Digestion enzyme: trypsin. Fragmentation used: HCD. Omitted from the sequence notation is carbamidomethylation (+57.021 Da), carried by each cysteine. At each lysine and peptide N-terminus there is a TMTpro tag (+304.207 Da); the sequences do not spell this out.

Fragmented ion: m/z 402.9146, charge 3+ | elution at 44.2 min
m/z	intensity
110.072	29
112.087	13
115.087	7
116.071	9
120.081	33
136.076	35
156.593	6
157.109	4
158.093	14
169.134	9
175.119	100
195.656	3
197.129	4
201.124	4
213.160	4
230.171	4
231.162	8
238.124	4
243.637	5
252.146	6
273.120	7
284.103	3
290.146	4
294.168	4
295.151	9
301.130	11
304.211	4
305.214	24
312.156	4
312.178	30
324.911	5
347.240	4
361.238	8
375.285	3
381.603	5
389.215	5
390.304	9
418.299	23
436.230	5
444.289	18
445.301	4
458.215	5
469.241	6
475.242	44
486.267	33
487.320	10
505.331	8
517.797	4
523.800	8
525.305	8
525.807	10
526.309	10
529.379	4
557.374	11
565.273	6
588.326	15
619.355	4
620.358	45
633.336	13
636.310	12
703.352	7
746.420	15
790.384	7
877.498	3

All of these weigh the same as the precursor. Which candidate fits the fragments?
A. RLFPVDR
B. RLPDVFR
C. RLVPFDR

A = RLFPVDR.

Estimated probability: 0.99
Annotation: 112.087 R-NH3 immonium; 120.081 F immonium; 157.109 y1-H2O; 158.093 y1-NH3; 175.119 y1; 231.162 b1^2; 243.637 y4^2; 273.120 y2-NH3; 290.146 y2; 305.214 tag ion; 312.156 int. PVD; 361.238 b3^2; 389.215 y3; 469.241 y4-NH3; 486.267 y4; 557.374 b2-NH3; 633.336 y5; 746.420 y6
Likely also present: LSDLYHR/3 at m/z 403.23, with 312.178 y2; 475.242 y3; 505.331 b2; 588.326 y4; 620.358 b3; 703.352 y5; 790.384 y6